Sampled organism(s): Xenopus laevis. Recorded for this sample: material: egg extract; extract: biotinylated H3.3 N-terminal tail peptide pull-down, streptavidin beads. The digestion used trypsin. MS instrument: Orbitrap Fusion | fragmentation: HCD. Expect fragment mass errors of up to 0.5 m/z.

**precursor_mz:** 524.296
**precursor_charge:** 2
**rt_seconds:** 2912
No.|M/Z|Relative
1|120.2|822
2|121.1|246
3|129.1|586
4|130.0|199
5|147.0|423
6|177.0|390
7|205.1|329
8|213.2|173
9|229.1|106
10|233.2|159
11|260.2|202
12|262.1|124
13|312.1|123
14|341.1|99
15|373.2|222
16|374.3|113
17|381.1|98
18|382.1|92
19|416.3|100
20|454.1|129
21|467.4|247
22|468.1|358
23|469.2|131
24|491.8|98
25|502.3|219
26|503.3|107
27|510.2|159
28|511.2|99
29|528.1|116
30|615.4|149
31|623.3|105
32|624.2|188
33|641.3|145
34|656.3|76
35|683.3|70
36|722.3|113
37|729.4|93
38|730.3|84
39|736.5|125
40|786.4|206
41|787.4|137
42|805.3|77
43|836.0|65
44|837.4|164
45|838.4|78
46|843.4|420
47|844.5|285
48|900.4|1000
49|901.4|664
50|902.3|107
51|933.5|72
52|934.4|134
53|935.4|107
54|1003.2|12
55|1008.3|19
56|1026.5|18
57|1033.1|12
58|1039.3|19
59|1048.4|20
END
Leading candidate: FGGGNIELLK, firm
Mods: none
Molecular formula: C48H78N12O14
Monoisotopic mass: 1046.5760 Da
Matched intensity: 42%
Bond coverage: 9 of 9
Neutral mass: 1046.577 Da
Ions assigned:
mz,ion
129.1,y1-H2O+
147.0,y1+
177.0,a2+
205.1,b2+
260.2,y2+
262.1,b3+
373.2,y3+
502.3,y4+
615.4,y5+
729.4,y6+
786.4,y7+
843.4,y8+
844.5,y8+ isotope
900.4,y9+